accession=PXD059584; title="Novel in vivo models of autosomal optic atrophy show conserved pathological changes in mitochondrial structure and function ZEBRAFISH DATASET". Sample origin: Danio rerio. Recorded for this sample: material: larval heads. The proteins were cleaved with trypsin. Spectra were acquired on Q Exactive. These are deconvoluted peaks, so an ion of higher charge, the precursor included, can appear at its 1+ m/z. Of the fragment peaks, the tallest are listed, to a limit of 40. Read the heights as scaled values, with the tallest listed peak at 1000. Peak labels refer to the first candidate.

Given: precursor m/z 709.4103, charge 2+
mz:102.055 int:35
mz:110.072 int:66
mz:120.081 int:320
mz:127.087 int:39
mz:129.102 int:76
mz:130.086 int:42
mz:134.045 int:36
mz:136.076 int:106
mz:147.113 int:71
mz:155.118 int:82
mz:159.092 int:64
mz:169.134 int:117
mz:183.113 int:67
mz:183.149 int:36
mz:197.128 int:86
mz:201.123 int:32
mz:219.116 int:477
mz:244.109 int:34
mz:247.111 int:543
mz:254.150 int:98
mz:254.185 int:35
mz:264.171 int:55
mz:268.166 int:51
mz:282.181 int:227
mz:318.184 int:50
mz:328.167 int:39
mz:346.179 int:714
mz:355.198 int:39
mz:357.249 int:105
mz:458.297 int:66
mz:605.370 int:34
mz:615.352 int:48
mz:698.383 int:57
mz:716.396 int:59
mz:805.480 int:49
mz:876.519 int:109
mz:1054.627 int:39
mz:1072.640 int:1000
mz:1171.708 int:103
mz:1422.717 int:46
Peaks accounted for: 147.113 y(1) +K, 357.249 y(3) +PL, 458.297 y(4) +T, 605.370 y(5) +F, 805.480 y(7) +SL, 876.519 y(8) +A, 1072.640 y(10) +PV, 1171.708 y(11) +V, 247.111 b(2) +M[Oxidation]V, 346.179 b(3) +V, 129.102 y(1)-18, 130.086 y(1)-17, 1054.627 y(10)-18, 183.113 b(2)-64, 282.181 b(3)-64, 328.167 b(3)-18, 219.116 a(2), 318.184 a(3), 169.134 VP-28 internal, 197.128 VP internal, 201.123 SL internal, 268.166 PVA internal, 355.198 PVAS internal, 615.352 PVASLF internal, 120.081 imm. F
Possible identities:
1) M[Oxidation]VVPVASLFTPLK [99%]
Mods: oxidation on M1; Formula: C67H112N14O17S; Matched intensity: 84%; Bond coverage: 8 of 12; Source protein: Protein transport protein Sec23A (sec23a, Q7SZE5); Neutral mass: 1416.806 Da; Order taken from the database: M1-V2, P4-V5, S7-L8, P11-L12